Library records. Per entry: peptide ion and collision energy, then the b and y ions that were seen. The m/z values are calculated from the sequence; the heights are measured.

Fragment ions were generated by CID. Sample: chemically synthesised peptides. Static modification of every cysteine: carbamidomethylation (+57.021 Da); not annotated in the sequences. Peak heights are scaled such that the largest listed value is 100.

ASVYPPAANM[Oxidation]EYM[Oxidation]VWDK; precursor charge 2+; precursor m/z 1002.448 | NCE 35
421.208=1 (b4)
448.219=2 (y3)
518.261=1 (b5)
547.287=1 (y4)
567.236=1 (y8^2)
615.314=1 (b6)
624.257=1 (y9^2)
659.776=1 (y10^2)
686.351=1 (b7)
694.323=1 (y5)
695.294=1 (y11^2)
743.821=1 (y12^2)
757.388=2 (b8)
792.347=100 (y13^2)
857.386=1 (y6)
871.431=1 (b9)
873.879=16 (y14^2)
923.413=1 (y15^2)
966.929=1 (y16^2)
986.429=1 (y7)
1018.466=1 (b10)
1133.464=1 (y8)
1147.509=1 (b11)
1247.507=3 (y9)
1310.572=1 (b12)
1318.544=2 (y10)
1389.581=1 (y11)
1457.608=1 (b13)
1486.634=3 (y12)
1556.676=1 (b14)
1583.687=12 (y13)
1742.755=1 (b15)
1746.750=1 (y14)
1857.782=1 (b16)

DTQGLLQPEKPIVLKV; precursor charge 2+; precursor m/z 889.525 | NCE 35
345.140=1 (b3)
359.265=5 (y3)
402.162=6 (b4)
458.334=5 (y4)
463.308=1 (y8^2)
515.246=12 (b5)
555.793=1 (b10^2)
571.418=1 (y5)
604.320=1 (b11^2)
628.330=17 (b6)
632.405=1 (y11^2)
660.862=2 (b12^2)
668.471=14 (y6)
688.947=2 (y12^2)
710.396=7 (b13^2)
717.458=7 (y13^2)
756.389=18 (b7)
766.938=14 (b14^2)
781.487=5 (y14^2)
796.565=11 (y7)
830.985=5 (b15^2)
832.011=32 (y15^2)
853.441=3 (b8)
925.608=2 (y8)
982.484=3 (b9)
1022.661=100 (y9)
1110.579=1 (b10)
1150.719=13 (y10)
1207.632=1 (b11)
1263.803=21 (y11)
1320.716=6 (b12)
1376.888=1 (y12)
1419.784=14 (b13)
1433.909=2 (y13)
1532.868=19 (b14)
1660.963=1 (b15)

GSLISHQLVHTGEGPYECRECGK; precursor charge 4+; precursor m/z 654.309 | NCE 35
204.134=1 (y2)
217.108=1 (y5^3)
247.107=1 (y4^2)
258.145=5 (b3)
270.451=1 (y6^3)
298.164=1 (b6^2)
325.158=2 (y5^2)
358.201=1 (b10^3)
364.165=5 (y3)
371.229=4 (b4)
400.171=1 (y9^3)
405.173=29 (y6^2)
418.735=1 (b8^2)
458.261=3 (b5)
462.192=1 (y11^3)
468.269=4 (b9^2)
469.695=1 (y7^2)
493.208=2 (y4)
505.263=1 (b15^3)
536.799=6 (b10^2)
551.226=1 (y8^2)
559.618=1 (b16^3)
560.568=22 (y14^3)
587.322=9 (b11^2)
593.591=3 (y15^3)
595.320=3 (b6)
599.753=3 (y9^2)
602.632=5 (b17^3)
615.833=2 (b12^2)
628.263=21 (y10^2)
631.286=10 (y16^3)
649.309=1 (y5)
673.972=6 (y17^3)
680.354=3 (b13^2)
692.785=3 (y11^2)
708.009=3 (b19^3)
708.865=4 (b14^2)
721.295=25 (y12^2)
723.378=2 (b7)
748.669=100 (y19^3)
751.024=6 (b20^3)
757.392=1 (b15^2)
771.819=47 (y13^2)
804.367=3 (b21^3)
809.339=4 (y6)
824.058=15 (y21^3)
836.462=6 (b8)
838.923=9 (b16^2)
840.349=28 (y14^2)
853.069=1 (y22^3)
903.444=15 (b17^2)
935.531=13 (b9)
938.382=2 (y7)
946.425=12 (y16^2)
1010.454=9 (y17^2)
1072.590=1 (b10)
1101.445=1 (y8)
1173.637=1 (b11)
1179.042=1 (y20^2)
1198.498=1 (y9)
1230.659=1 (b12)
1235.584=1 (y21^2)
1255.519=1 (y10)
1359.702=1 (b13)
1384.562=1 (y11)
1416.723=1 (b14)
1542.631=1 (y13)

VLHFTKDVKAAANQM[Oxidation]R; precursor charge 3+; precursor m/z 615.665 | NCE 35
175.119=1 (y1)
213.160=2 (b2)
249.147=1 (b4^2)
318.150=1 (y5^2)
322.154=1 (y2)
350.219=15 (b3)
363.719=1 (b6^2)
389.187=1 (y7^2)
421.232=3 (b7^2)
450.213=3 (y3)
453.235=10 (y8^2)
470.766=17 (b8^2)
497.287=5 (b4)
502.769=100 (y9^2)
534.814=28 (b9^2)
560.282=5 (y10^2)
564.256=11 (y4)
570.332=18 (b10^2)
598.335=6 (b5)
605.851=8 (b11^2)
624.330=1 (y11^2)
635.293=13 (y5)
641.369=7 (b12^2)
674.854=17 (y12^2)
698.391=1 (b13^2)
706.330=19 (y6)
726.430=3 (b6)
748.388=50 (y13^2)
762.420=1 (b14^2)
777.367=36 (y7)
816.917=31 (y14^2)
835.938=3 (b15^2)
841.457=46 (b7)
873.459=1 (y15^2)
905.462=2 (y8)
940.525=9 (b8)
1004.531=1 (y9)
1068.620=1 (b9)
1348.700=1 (y12)

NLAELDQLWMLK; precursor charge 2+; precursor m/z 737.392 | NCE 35
228.134=14 (b2)
260.197=14 (y2)
299.171=23 (b3)
391.237=40 (y3)
428.214=22 (b4)
467.247=1 (y7^2)
523.789=9 (y8^2)
541.298=24 (b5)
577.317=100 (y4)
588.310=5 (y9^2)
623.829=45 (y10^2)
656.325=32 (b6)
680.371=15 (y11^2)
690.401=28 (y5)
784.384=15 (b7)
818.459=47 (y6)
897.468=62 (b8)
933.486=94 (y7)
1046.570=64 (y8)
1083.547=49 (b9)
1175.613=63 (y9)
1214.587=22 (b10)
1246.650=87 (y10)
1327.672=39 (b11)